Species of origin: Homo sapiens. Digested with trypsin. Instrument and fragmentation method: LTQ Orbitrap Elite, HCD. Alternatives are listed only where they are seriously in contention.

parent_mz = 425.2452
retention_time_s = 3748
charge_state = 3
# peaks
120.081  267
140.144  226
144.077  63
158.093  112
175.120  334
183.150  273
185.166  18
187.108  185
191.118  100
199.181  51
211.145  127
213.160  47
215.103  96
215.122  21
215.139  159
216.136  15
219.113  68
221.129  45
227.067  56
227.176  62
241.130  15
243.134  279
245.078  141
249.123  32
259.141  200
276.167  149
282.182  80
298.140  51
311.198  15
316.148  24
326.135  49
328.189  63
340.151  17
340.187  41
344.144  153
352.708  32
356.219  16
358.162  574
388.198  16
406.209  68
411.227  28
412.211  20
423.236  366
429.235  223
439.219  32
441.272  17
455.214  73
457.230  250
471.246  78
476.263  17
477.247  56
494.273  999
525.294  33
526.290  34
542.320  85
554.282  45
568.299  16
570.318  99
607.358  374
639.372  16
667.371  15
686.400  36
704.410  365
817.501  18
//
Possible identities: {"LEDVLPLAFTR": 0.99}
Molecular formula: C59H96N14O17
Mass error: +4.7 ppm
Intensity explained: 87%
Bond coverage: 9 of 10
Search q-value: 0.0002
Species: Homo sapiens
Measured neutral mass: 1272.714 Da
Peak assignments:
mz,ion
120.081,imm F
158.093,y1-NH3+
175.120,y1+
183.150,LP-CO internal
185.166,VL-CO internal
187.108,DV-CO internal
191.118,AF-CO internal
211.145,LP internal
213.160,VL internal
215.103,DV internal
215.139,a2+
219.113,AF internal
221.129,FT-CO internal
227.067,ED-H2O internal
243.134,b2+
245.078,ED internal
249.123,FT internal
259.141,y2-NH3+
276.167,y2+
282.182,PLA internal
326.135,EDV-H2O internal
328.189,DVL internal
340.151,b3-H2O+
344.144,EDV internal
352.708,y6++
358.162,b3+
406.209,y3-NH3+
423.236,y3+
429.235,a4+
439.219,b4-H2O+
457.230,b4+
476.263,y4-H2O+
477.247,y4-NH3+
494.273,y4+
542.320,a5+
570.318,b5+
607.358,y5+
639.372,a6+
667.371,b6+
686.400,y6-H2O+
704.410,y6+
817.501,y7+